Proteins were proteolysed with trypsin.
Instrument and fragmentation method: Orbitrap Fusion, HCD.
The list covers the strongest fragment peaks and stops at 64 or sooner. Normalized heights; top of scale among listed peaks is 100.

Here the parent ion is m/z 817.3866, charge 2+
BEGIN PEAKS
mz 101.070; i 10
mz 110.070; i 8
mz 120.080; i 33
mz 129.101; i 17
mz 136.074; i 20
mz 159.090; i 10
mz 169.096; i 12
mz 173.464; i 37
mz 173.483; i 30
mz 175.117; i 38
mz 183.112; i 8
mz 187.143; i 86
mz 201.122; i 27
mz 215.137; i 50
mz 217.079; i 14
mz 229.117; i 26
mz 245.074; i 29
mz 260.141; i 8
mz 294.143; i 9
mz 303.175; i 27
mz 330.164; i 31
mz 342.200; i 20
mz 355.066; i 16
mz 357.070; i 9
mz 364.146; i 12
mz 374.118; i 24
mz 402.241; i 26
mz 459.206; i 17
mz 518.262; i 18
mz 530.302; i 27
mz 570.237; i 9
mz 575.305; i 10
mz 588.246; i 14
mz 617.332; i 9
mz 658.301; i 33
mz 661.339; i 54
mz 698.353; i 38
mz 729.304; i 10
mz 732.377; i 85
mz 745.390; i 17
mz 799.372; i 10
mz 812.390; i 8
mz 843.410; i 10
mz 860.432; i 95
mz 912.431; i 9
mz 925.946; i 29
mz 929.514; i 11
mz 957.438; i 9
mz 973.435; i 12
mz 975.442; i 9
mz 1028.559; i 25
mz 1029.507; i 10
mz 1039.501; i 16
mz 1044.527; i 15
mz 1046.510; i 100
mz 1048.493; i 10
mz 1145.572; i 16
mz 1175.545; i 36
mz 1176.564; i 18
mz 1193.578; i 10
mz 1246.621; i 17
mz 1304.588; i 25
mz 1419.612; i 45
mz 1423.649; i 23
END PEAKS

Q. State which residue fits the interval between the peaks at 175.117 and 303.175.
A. The match is glutamine (Q): gap 128.058, residue mass 128.059.

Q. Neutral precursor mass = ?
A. 1632.759 Da. Working: subtract the proton mass 1.00728 from the m/z, then multiply by 2.

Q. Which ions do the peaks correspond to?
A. [(175.12, "y1"), (303.18, "y2"), (402.24, "y3"), (530.30, "y4"), (661.34, "y5"), (732.38, "y6"), (860.43, "y7"), (1046.51, "y8"), (1175.55, "y9"), (1304.59, "y10"), (1419.61, "y11"), (215.14, "b2"), (330.16, "b3"), (459.21, "b4"), (588.25, "b5"), (843.41, "y7-NH3"), (570.24, "b5-H2O"), (187.14, "a2"), (201.12, "int LD-CO"), (217.08, "int DE-CO"), (229.12, "int LD"), (245.07, "int DE"), (374.12, "int DEE"), (101.07, "immonium Q"), (159.09, "immonium W")]

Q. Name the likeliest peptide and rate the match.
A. TLDEEWQAMQVQR - 99%